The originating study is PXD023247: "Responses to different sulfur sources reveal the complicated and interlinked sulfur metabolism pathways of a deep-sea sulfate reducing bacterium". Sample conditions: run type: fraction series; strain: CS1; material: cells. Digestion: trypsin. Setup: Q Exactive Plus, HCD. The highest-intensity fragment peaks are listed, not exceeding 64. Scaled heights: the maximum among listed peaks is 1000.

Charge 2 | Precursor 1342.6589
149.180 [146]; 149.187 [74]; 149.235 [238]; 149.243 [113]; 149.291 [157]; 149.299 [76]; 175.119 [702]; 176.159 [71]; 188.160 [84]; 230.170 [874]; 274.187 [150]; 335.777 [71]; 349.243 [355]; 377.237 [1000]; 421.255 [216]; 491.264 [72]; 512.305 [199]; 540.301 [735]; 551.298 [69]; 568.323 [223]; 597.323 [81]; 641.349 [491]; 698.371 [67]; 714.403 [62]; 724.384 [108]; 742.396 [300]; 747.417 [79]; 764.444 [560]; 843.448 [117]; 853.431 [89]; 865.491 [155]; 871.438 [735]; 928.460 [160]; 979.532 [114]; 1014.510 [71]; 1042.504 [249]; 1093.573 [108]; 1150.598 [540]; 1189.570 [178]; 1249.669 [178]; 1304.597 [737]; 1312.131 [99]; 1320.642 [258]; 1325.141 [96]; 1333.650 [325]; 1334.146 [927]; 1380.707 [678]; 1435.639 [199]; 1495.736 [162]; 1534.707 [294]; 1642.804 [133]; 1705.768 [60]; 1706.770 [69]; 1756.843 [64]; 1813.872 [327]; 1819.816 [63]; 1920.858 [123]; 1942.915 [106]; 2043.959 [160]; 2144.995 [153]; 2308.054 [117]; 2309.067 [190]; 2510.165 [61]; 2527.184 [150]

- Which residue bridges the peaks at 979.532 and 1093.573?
  The two peaks differ by 114.041; this matches asparagine (N), residue mass 114.043.

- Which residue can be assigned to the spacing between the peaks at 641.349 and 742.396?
  The interval measures 101.047 and matches threonine (T), residue mass 101.048.

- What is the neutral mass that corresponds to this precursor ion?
  Multiplying (m/z − 1.00728) by 2 gives a neutral mass of 2683.303 Da.

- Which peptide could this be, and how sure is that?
  (+229.16)-FYTTEGNFDMVGNNTPVFFVR (confidence 99%)

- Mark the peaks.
  b1 at 377.237; precursor-NH3 2+ at 1334.146; cleaved tag at 230.170; b9 at 1304.597; b2 at 540.301; b5 at 871.438; y1 at 175.119; y12 at 1380.707; y6 at 764.444; y10 at 1150.598; b3 at 641.349; a1 at 349.243; y16 at 1813.872; precursor-H2O 2+ at 1333.650; b4 at 742.396; b11 at 1534.707; b7 at 1042.504; y4 at 568.323; y3 at 421.255; b10 at 1435.639; a2 at 512.305; y20 M+1 at 2309.067; b8 at 1189.570; y11 at 1249.669; y13 at 1495.736; b6 at 928.460; y18 at 2043.959; y7 at 865.491; y19 at 2144.995; y2 at 274.187; y14 at 1642.804; b15 at 1920.858; y20 at 2308.054; a5 at 843.448; y8 at 979.532; b4-H2O at 724.384; y9 at 1093.573; y17 at 1942.915; b5-H2O at 853.431; y6-NH3 at 747.417; int. PVFF at 491.264; a7 at 1014.510; b13 M+1 at 1706.770; y4-NH3 at 551.298; y15 at 1756.843; b14 at 1819.816; a4 at 714.403; b20 at 2510.165; b13 at 1705.768